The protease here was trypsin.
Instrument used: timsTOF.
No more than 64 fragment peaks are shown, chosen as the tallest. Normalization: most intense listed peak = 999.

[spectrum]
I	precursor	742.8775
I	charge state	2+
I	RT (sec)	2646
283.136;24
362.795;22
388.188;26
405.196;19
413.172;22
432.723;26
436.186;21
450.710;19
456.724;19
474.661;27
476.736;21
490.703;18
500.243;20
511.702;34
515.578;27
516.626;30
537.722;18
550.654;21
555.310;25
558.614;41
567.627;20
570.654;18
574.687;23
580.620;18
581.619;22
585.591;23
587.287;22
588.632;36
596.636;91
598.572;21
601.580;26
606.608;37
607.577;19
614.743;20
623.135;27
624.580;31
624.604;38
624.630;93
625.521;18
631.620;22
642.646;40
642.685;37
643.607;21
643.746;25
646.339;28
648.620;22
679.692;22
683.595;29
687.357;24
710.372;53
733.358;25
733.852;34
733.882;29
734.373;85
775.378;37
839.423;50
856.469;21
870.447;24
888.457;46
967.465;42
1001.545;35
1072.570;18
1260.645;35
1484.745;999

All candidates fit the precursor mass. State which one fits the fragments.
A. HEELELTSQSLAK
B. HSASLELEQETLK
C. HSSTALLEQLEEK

C
Looking at matched b and y ions, we get 0 for A, 1 for B and 12 for C.

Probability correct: 99%
Annotation: 388.188: y6^2+; 405.196: y3; 413.172: b4; 646.339: y5; 710.372: b7; 733.882: precursor-18^2+; 734.373: precursor-17^2+; 775.378: y6; 839.423: b8; 870.447: y7-18; 888.457: y7; 967.465: b9; 1001.545: y8; 1072.570: y9; 1260.645: y11; 1484.745: precursor